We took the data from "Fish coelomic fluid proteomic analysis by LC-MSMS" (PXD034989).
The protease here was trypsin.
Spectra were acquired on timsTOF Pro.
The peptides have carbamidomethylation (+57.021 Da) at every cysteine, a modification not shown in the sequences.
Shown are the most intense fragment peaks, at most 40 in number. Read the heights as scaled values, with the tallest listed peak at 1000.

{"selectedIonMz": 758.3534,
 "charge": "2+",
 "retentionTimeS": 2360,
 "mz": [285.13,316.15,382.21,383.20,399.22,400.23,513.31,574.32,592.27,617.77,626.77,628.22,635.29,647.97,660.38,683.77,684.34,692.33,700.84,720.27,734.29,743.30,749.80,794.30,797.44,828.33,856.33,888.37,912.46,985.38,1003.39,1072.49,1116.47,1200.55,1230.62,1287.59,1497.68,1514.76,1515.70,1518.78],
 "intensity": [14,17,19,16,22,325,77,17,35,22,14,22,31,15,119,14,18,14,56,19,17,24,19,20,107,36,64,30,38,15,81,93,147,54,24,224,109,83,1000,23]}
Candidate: DLSQCDHFIPQR (99%)
Molecular formula: C64H98N20O21S; Calculated mass: 1514.6936 Da; Mass error: -0.9 ppm; Bonds covered: 9 of 11; Order not fixed by the main ion series: P10-R12
Marked peaks:
316.15	b3
383.20	y3-NH3
399.22	y6 2+
400.23	y3
513.31	y4
592.27	y9-NH3 2+
635.29	y10-H2O 2+
660.38	y5
692.33	y11-NH3 2+
700.84	y11 2+
797.44	y6
828.33	a7
856.33	b7
912.46	y7
985.38	b8-H2O
1003.39	b8
1072.49	y8
1116.47	b9
1200.55	y9
1287.59	y10
1515.70	parent